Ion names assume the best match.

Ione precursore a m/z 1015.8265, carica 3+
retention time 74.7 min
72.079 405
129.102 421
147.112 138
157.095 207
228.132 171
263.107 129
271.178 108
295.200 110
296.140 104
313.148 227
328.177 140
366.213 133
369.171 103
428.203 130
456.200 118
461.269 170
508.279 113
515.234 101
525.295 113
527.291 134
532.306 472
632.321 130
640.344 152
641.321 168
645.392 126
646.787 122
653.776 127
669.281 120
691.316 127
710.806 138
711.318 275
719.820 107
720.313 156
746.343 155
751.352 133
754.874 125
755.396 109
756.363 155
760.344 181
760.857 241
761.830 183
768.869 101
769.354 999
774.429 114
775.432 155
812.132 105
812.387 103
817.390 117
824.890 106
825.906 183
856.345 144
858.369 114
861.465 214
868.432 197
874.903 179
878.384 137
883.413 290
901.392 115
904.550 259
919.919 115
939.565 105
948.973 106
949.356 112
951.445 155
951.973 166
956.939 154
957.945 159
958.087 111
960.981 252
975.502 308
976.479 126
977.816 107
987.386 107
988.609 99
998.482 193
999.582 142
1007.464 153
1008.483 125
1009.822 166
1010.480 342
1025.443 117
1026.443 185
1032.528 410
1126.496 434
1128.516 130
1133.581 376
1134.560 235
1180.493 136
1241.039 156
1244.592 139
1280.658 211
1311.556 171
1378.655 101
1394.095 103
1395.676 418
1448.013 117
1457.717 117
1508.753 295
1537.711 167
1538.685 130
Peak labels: 147.112 = y1, 461.269 = y4, 532.306 = y5, 645.392 = y6, 774.429 = y7, 861.465 = y8, 975.502 = y9, 1032.528 = y10, 1133.581 = y11, 1280.658 = y12, 1395.676 = y13, 1508.753 = y14, 754.874 = y14++, 868.432 = y16++, 157.095 = b2, 228.132 = b3, 527.291 = b6, 456.200 = b9++, 1025.443 = b10, 1126.496 = b11, 719.820 = b14++, 1537.711 = b15, 769.354 = b15++, 825.906 = b16++, 883.413 = b17++, 956.939 = b18++, 1007.464 = b19++, 632.321 = y12-NH3++, 1378.655 = y13-NH3, 951.973 = y18-NH3++, 646.787 = b13-H2O++, 710.806 = b14-H2O++, 711.318 = b14-NH3++, 760.344 = b15-H2O++, 760.857 = b15-NH3++, 817.390 = b16-NH3++, 874.903 = b17-NH3++, 998.482 = b19-H2O++, 129.102 = a2, 1009.822 = parent-H2O+++, 313.148 = int NTP, 72.079 = Imm-V
Best match: GVAADLSHC[+57.0215]NTPSQVLDFTGNSELANSLK
Certainty: near certain, 99%
Mods: carbamidomethylation on C9 | Elemental formula: C128H205N37O47S | Monoisotopic mass: 3044.4509 Da | Bonds covered: 20 of 28 | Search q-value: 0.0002 | Neutral mass: 3044.458 Da | Stretches of unproven order: G1-V2, A4-L6, S7-C9, P12-S13, N26-L28

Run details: The material is from Morus alba. The sample: material: suspension culture cells; extract: total protein, phenol extraction, tryptic digest; treatment: control (unelicited); time: 24 h. The protease used was trypsin. Acquired on 6550 iFunnel Q-TOF LC/MS with CID.